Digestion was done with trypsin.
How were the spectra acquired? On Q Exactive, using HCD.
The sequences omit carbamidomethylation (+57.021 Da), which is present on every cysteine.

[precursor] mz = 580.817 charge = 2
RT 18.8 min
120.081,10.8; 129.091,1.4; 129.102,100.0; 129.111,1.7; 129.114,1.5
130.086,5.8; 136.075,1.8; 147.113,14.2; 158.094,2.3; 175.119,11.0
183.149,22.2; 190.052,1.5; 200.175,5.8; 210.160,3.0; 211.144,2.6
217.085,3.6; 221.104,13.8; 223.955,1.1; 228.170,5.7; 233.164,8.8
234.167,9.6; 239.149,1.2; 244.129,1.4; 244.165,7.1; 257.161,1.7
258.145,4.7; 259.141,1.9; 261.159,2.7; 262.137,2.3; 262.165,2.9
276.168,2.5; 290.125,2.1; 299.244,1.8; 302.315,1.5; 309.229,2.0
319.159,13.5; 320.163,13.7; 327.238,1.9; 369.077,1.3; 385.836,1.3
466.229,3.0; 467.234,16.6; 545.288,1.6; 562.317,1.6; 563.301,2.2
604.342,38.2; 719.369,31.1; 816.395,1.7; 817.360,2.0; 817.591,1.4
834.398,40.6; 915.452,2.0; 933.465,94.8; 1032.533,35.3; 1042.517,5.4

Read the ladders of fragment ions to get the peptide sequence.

Precursor: m/z 580.817; charge: 2+; neutral mass: 1159.619 Da.

The y-ion series, read from the C-terminus, with a start of 19.018 (water plus a proton):
y1 175.119: +156.101 = R
y2 276.168: +101.049 = T
y 604.342: +328.174 = residues left unassigned
y 719.369: +115.027 = D
y 834.398: +115.029 = D
y 933.465: +99.067 = V
y 1032.533: +99.068 = V
Beyond the last y ion, up to the whole peptide (MH+): 128.09 = K

b series read N-terminus first; origin at a proton (1.007):
b2 228.170: +227.163 = a gap that fits K + V (order open)
b3 327.238: +99.068 = V

What the steps support is KVVDD[328.174 Da]TR; they leave the rest open.

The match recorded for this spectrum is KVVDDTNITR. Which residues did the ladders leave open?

328.174: TNI, 328.175 by calculation
The whole peptide comes to 1159.620 Da, against 1159.619 measured.

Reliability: 99%
Identified fragments: {"Imm-R": 129.114, "y1-NH3+": 158.094, "y1+": 175.119, "a2+": 200.175, "b2-H2O+": 210.160, "b2-NH3+": 211.144, "b2+": 228.170, "y2-NH3+": 259.141, "y2+": 276.168, "a3+": 299.244, "b3-H2O+": 309.229, "b3+": 327.238, "y8++": 467.234, "y5+": 604.342, "y6+": 719.369, "y7+": 834.398, "y8-H2O+": 915.452, "y8+": 933.465, "y9+": 1032.533}